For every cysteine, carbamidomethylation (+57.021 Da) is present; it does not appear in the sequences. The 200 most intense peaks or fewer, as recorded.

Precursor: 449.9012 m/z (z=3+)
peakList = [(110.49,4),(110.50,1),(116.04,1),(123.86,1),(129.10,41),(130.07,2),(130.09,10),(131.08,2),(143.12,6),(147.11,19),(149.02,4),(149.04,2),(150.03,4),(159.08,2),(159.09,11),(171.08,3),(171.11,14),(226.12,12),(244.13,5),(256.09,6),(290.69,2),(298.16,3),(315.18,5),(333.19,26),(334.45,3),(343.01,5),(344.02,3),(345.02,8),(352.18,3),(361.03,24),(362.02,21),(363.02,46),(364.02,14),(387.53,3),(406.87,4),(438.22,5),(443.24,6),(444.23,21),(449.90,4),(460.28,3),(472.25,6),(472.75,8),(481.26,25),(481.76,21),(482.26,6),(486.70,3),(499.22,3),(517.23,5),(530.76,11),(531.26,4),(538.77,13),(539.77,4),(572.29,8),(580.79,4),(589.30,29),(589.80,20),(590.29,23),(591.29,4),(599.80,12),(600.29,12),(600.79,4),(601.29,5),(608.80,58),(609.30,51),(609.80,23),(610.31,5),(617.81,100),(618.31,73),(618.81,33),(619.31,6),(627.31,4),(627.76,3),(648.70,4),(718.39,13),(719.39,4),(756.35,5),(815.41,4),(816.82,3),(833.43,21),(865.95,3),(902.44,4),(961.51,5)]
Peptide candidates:
* LGTDKDKEQWK 99%
PTMs: none
Elemental formula: C59H94N16O20
Monoisotopic mass: 1346.6830 Da
Bonds covered: 10 of 10
From protein: L-lactate dehydrogenase A chain (LDHA, P00338)
Species: Homo sapiens
Ions assigned:
y1-H2O	129.10
y1-NH3	130.09
internal GT-CO	131.08
a2	143.12
y1	147.11
internal GT	159.08
imm(W)	159.09
b2	171.11
internal DK	244.13
y2-H2O	315.18
y2	333.19
y3-H2O	443.24
b8 2+	444.23
precursor 3+	449.90
y7-H2O 2+	472.25
y7 2+	481.26
y8 2+	538.77
y4-H2O	572.29
y9-NH3 2+	580.79
y9 2+	589.30
y9 2+ isotope	589.80
y4	590.29
y4 isotope	591.29
y10-H2O 2+	608.80
y10-H2O 2+ isotope	609.30
y10-H2O 2+ 2nd isotope	609.80
y10-H2O 2+ 3rd isotope	610.31
y10 2+	617.81
y10 2+ isotope	618.31
y10 2+ 2nd isotope	618.81
y10 2+ 3rd isotope	619.31
y5	718.39
y5 isotope	719.39
y6-H2O	815.41
y6	833.43
y7	961.51

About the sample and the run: The sample analysed here came from Homo sapiens. The technique used to fragment the peptides was HCD.